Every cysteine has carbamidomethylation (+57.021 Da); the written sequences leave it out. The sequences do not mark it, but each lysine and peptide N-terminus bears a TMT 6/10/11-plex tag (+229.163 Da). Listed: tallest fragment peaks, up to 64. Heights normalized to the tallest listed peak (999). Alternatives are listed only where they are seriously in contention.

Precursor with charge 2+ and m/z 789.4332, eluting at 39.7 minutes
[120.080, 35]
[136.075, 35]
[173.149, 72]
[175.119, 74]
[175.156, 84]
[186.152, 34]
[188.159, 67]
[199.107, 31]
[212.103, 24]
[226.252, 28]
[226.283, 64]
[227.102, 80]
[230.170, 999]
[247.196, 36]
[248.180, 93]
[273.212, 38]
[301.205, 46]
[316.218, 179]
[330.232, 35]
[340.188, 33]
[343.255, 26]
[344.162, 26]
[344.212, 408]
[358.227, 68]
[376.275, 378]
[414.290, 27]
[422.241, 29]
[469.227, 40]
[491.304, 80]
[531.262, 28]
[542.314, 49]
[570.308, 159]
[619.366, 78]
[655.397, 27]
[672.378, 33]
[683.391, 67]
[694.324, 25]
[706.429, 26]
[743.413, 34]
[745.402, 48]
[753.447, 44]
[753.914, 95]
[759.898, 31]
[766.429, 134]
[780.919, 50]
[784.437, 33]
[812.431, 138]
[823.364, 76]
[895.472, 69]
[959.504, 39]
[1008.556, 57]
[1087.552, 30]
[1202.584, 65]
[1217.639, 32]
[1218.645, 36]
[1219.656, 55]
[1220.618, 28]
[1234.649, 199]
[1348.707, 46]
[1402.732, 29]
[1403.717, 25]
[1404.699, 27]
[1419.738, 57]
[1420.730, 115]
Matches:
  NPELEFQDK [99%]
Modifications: only the fixed ones
Precursor mass error: +1.0 ppm
Intensity explained: 66%
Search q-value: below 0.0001
Fragment ions: 120.080 [immonium F] | 199.107 [PE-CO internal] | 227.102 [PE internal] | 230.170 [intact tag] | 316.218 [a1] | 340.188 [PEL internal] | 344.212 [b1] | 376.275 [y1] | 469.227 [PELE internal] | 491.304 [y2] | 542.314 [a3] | 570.308 [b3] | 619.366 [y3] | 655.397 [a4] | 683.391 [b4] | 766.429 [y4] | 780.919 [p-NH3^2+] | 784.437 [a5] | 812.431 [b5] | 895.472 [y5] | 959.504 [b6] | 1008.556 [y6] | 1087.552 [b7] | 1202.584 [b8] | 1234.649 [y8]

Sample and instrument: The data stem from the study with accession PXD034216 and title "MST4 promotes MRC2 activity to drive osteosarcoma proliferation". Source species: Homo sapiens. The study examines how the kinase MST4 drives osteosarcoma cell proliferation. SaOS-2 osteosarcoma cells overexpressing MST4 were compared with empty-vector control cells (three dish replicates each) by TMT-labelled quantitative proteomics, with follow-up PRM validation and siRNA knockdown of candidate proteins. Recorded for this sample: strain: SaOS-2; material: osteosarcoma cells; tmt mix: MST4 overexpression and empty vector control, three replicates each. Enzyme used for proteolysis: trypsin. Instrument: Orbitrap Fusion; fragmentation: HCD.